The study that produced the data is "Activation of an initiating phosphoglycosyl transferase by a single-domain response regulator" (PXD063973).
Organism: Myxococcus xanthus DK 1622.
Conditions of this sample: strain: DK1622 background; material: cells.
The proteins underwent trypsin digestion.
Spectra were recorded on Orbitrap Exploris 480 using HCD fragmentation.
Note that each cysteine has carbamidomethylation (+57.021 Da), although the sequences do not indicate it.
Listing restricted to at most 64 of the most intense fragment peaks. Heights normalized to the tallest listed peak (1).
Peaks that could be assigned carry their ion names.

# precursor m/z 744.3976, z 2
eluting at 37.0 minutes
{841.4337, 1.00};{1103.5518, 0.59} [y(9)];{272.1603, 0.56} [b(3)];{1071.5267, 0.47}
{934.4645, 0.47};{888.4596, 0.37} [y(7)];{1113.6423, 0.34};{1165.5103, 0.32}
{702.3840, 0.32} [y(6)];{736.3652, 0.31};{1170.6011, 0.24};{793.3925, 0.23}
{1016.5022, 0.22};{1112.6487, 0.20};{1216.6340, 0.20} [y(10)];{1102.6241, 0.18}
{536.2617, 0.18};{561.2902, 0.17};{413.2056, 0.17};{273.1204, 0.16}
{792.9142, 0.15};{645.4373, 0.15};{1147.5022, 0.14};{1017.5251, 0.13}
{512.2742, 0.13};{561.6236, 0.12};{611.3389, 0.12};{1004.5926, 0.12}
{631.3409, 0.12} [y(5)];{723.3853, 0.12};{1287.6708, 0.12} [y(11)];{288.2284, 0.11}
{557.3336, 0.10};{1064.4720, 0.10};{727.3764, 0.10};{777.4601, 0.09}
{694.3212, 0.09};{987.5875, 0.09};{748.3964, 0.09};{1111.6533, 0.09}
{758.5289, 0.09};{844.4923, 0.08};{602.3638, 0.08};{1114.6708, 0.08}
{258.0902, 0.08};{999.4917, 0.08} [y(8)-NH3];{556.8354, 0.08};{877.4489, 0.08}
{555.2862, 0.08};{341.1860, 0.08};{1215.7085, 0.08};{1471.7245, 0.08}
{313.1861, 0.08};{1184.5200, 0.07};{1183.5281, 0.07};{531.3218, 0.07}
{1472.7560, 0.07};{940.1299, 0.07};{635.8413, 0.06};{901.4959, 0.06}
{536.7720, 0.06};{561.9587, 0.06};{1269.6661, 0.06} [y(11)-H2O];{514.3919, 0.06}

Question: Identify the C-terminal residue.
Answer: Arginine (R).

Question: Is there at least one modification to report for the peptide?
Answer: No, none to report.

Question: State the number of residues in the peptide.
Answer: Residue count: 13.

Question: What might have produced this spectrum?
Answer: SLALSQWAEDLVR (confidence 99%)
Probable second peptide in the scan: AAEDAVHVDSSTIPLSDVVHGMESEILR (4+), giving b(7) (694.3212); y(7) (877.4489); y(8) (934.4645); y(9) (1071.5267); y(10) (1170.6011); b(12) (1183.5281); y(13) (1471.7245)